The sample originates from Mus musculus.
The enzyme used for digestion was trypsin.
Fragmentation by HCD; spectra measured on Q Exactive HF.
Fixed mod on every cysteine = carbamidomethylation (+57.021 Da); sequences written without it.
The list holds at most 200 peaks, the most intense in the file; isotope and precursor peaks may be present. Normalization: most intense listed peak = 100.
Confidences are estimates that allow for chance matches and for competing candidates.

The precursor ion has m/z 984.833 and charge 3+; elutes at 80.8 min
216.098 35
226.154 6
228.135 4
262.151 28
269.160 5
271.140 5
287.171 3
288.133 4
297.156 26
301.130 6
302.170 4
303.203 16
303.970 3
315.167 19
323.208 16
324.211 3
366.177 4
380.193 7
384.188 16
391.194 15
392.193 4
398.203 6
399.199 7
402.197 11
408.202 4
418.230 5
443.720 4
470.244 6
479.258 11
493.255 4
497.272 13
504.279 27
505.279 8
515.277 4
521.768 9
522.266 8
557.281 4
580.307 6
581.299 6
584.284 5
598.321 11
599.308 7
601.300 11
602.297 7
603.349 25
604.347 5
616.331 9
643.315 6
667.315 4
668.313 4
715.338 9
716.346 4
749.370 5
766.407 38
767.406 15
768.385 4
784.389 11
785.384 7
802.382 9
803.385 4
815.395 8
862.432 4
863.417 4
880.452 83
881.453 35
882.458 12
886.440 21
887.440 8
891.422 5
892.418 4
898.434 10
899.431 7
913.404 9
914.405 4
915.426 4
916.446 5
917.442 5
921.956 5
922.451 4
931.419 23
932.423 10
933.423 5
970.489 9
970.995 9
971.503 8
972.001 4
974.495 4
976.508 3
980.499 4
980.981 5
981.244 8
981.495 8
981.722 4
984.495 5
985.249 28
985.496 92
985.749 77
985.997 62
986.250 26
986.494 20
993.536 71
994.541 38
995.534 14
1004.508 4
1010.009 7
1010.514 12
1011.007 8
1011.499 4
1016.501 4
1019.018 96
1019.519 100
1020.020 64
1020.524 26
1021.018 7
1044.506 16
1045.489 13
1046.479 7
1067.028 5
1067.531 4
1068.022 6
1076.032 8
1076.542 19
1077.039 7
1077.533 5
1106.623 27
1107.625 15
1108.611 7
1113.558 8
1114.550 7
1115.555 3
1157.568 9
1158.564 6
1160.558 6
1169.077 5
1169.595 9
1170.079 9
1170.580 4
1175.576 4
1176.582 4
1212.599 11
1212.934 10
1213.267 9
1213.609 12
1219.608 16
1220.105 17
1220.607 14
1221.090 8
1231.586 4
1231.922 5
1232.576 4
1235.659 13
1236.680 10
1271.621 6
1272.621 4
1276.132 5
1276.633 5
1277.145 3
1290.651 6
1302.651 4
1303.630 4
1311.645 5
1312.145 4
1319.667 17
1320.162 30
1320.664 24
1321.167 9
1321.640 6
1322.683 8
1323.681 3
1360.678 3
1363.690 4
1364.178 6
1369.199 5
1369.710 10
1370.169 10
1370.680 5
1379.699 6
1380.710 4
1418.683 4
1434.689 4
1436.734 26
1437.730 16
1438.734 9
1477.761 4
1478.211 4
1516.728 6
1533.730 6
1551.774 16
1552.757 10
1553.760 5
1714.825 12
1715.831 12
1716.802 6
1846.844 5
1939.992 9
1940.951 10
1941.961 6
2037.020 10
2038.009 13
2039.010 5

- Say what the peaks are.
  262.151 y2 +SR, 391.194 y3 +E, 504.279 y4 +L, 603.349 y5 +V, 766.407 y6 +Y, 880.452 y7 +N, 993.536 y8 +I, 497.272 y8^2+, 1106.623 y9 +I, 1235.659 y10 +E, 1322.683 y11 +S, 1379.699 y12 +G, 1436.734 y13 +G, 1551.774 y14 +D, 1714.825 y15 +Y, 921.956 y16^2+ +K, 1939.992 y17 +P, 970.489 y17^2+, 2037.020 y18 +P, 1019.018 y18^2+, 1076.032 y19^2+ +N, 1169.077 y20^2+ +W, 1219.608 y21^2+ +T, 1276.132 y22^2+ +L, 1319.667 y23^2+ +S, 1369.199 y24^2+ +V, 216.098 b2 +NT, 315.167 b3 +V, 402.197 b4 +S, 515.277 b5 +L, 616.331 b6 +T, 916.446 b8 +WN, 1516.728 b13, 1846.844 b17, 1175.576 b21^2+, 749.370 y6-17, 862.432 y7-18, 863.417 y7-17, 976.508 y8-17, 1533.730 y14-18, 1010.009 y18-18^2+, 1010.514 y18-17^2+, 1067.028 y19-18^2+, 1160.558 y20-17^2+, 1360.678 y24-17^2+, 297.156 b3-18, 384.188 b4-18, 598.321 b6-18, 599.308 b6-17, 784.389 b7-18, 898.434 b8-18, 915.426 b17-17^2+, 287.171 a3, 226.154 int(PK), 228.135 int(IN), 288.133 int(TW), 301.130 int(WN), 302.170 int(SLT), 323.208 int(PPK), 601.300 int(PPKYD), 324.211 int(PPK) 13C, 505.279 y4 13C, 604.347 y5 13C, 767.406 y6 13C, 881.453 y7 13C, 882.458 y7 13C2, 899.431 b8-18 13C, 917.442 b8 13C, 922.451 y16^2+ 13C, 970.995 y17^2+ 13C, 971.503 y17^2+ 13C2, 972.001 y17^2+ 13C3, 994.541 y8 13C, 1011.007 y18-17^2+ 13C, 1019.519 y18^2+ 13C, 1020.020 y18^2+ 13C2, 1020.524 y18^2+ 13C3, 1067.531 y19-18^2+ 13C, 1076.542 y19^2+ 13C, 1077.039 y19^2+ 13C2, 1077.533 y19^2+ 13C3, 1107.625 y9 13C, 1220.105 y21^2+ 13C, 1220.607 y21^2+ 13C2, 1276.633 y22^2+ 13C, 1277.145 y22^2+ 13C2, 1320.162 y23^2+ 13C, 1320.664 y23^2+ 13C2, 1321.167 y23^2+ 13C3, 1323.681 y11 13C, 1369.710 y24^2+ 13C, 1380.710 y12 13C, 1437.730 y13 13C, 1438.734 y13 13C2, 1715.831 y15 13C, 2038.009 y18 13C, 2039.010 y18 13C2

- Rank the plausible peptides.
  NTVSLTWNPPKYDGGSEIINYVLESR, 99%

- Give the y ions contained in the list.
  y2, y3, y4, y5, y6, y7, y8, y9, y10, y11, y12, y13, y14, y15, y16, y17, y18, y19, y20, y21, y22, y23 and y24.

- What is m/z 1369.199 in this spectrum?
  The peak at m/z 1369.199 comes from y24^2+, that is, the last 24 residues (VSLTWNPPKYDGGSEIINYVLESR), charge 2+.